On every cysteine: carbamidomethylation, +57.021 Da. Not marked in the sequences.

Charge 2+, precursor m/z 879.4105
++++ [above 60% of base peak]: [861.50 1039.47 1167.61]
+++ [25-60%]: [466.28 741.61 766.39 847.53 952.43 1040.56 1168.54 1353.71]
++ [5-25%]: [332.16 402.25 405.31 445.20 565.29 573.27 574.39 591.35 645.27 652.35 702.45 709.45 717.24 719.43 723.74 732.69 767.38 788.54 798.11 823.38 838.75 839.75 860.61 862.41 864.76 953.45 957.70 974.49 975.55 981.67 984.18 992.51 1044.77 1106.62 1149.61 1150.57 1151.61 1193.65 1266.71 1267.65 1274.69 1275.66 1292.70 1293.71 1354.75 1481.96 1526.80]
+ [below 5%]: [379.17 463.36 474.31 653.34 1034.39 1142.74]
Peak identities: 379.17 is y3 +M(ox)GR; 466.28 is y4 +S; 565.29 is y5 +V; 652.35 is y6 +S; 709.45 is y7 +G; 766.39 is y8 +G; 952.43 is y10 +GE; 1039.47 is y11 +S; 1167.61 is y12 +Q; 1266.71 is y13 +V; 1353.71 is y14 +S; 741.61 is y15++ +Q; 798.11 is y16++ +L; 405.31 is b3 +YLQ; 591.35 is b5 +SV; 719.43 is b6 +Q; 992.51 is b9 +SGE; 1106.62 is b11 +GG; 1193.65 is b12 +S; 1292.70 is b13 +V; 1526.80 is b15 +SM(ox); 1149.61 is y12-H2O; 1150.57 is y12-NH3; 474.31 is b4-H2O; 702.45 is b6-NH3; 788.54 is b7-H2O; 974.49 is b9-H2O; 1274.69 is b13-H2O; 653.34 is y6 13C; 767.38 is y8 13C; 953.45 is y10 13C; 1040.56 is y11 13C; 1151.61 is y12-NH3 13C; 1168.54 is y12 13C; 1267.65 is y13 13C; 1293.71 is b13 13C; 1354.75 is y14 13C
Possible peptides:
#1 YLQSVQSGEGGSVSM(ox)GR: very high
PTMs: oxidation on M15; Chemical formula: C71H116N22O28S; Calculated mass: 1756.8050 Da; Matched intensity: 65%; Measured neutral mass: 1756.806 Da; Order not fixed by the main ion series: G8-E9, G16-R17

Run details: Organism(s): Arabidopsis thaliana. The digesting enzyme was trypsin. The instrument in this experiment was LTQ Orbitrap Velos. The fragment scans are low resolution (about ±0.5 m/z).